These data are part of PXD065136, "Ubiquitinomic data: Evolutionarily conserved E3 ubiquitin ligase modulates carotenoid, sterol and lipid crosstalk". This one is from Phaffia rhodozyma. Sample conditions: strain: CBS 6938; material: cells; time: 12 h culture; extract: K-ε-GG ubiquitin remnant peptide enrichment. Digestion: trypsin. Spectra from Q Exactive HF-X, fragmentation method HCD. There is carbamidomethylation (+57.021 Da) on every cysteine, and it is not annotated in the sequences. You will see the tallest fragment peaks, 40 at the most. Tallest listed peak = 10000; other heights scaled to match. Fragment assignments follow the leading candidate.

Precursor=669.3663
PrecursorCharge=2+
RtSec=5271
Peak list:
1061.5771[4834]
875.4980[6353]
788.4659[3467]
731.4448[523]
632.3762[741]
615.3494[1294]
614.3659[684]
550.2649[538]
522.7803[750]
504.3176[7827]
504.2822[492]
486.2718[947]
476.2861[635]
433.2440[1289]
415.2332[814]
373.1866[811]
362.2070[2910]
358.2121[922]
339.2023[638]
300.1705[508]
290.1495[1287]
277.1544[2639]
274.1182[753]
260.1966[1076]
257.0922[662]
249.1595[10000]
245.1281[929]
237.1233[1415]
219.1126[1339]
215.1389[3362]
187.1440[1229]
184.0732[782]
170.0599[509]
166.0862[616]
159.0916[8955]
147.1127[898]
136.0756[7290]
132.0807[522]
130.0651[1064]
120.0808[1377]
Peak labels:
249.1595 a2
159.0916 immonium W
504.3176 y4
136.0756 immonium Y
875.4980 y8
1061.5771 y9
788.4659 y7
277.1544 b2
120.0808 immonium F
615.3494 y5-NH3
260.1966 y2
486.2718 internal-QPFL
245.1281 internal-PF
358.2121 internal-PFL
147.1127 y1
373.1866 internal-QPF
274.1182 internal-WS
522.7803 y9-NH3 2+
632.3762 y5
550.2649 b4
731.4448 y6
300.1705 internal-LW
Proposed peptide: YLWSGVQPFLK
Conf.: 99%
Modified residues: none | Theoretical neutral mass: 1336.7180 Da | Cleavages seen: 8 of 10 | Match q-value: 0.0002 | Protein: Fatty acid synthase subunit alpha (A0A0F7SEZ3) | Location: 124-134 | Organism: Phaffia rhodozyma | Observed mass: 1336.718 Da | Order not shown by the fragments: Y1-L2, P8-F9